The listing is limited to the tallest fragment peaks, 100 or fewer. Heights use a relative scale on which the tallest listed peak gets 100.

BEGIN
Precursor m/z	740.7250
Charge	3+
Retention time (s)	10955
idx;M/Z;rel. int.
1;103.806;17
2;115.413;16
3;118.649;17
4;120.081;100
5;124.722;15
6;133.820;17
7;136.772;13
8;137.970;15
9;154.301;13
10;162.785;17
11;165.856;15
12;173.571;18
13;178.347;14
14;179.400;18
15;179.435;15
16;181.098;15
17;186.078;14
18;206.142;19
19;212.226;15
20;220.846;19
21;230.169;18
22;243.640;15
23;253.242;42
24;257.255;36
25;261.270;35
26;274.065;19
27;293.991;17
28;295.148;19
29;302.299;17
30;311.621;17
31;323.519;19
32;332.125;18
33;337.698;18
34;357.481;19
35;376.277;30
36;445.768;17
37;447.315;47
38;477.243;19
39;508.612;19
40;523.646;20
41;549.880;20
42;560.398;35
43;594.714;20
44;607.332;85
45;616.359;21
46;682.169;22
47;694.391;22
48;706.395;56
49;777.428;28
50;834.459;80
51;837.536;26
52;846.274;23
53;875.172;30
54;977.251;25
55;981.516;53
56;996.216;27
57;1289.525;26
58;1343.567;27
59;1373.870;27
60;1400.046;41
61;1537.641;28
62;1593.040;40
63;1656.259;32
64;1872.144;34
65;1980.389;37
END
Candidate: [TMT6plex]-DYVVAGFFSDGGSELAK[TMT6plex] 99%
Mass error: +0.7 ppm
Share of listed intensity explained: 32%
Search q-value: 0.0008
Protein match: Protein disulfide-isomerase (MGAL_10B041861, A0A8B6G1S8)
Residues: 145-161
Taxon: Mytilus galloprovincialis
Marked peaks:
y1	376.28
y2	447.32
y3	560.40
y7(2+)	445.77
b3	607.33
b4	706.40
b5	777.43
b6	834.46
b7	981.52
imm(F)	120.08
cleaved tag	230.17

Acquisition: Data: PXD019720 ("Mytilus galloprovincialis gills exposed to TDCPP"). Sample: Mytilus galloprovincialis. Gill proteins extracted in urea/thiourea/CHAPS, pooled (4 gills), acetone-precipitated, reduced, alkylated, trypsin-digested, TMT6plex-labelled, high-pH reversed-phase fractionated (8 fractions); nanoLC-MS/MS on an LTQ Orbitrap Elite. Recorded for this sample: run type: fraction series; material: gills; mixed conditions: control, solvent control (acetone) and TDCPP 10 µg/L at 7 and 28 days; extract: high pH reversed-phase peptide fraction; fraction: fraction 5. Proteolysis was carried out with trypsin. Tandem mass spectra were obtained on LTQ Orbitrap Elite.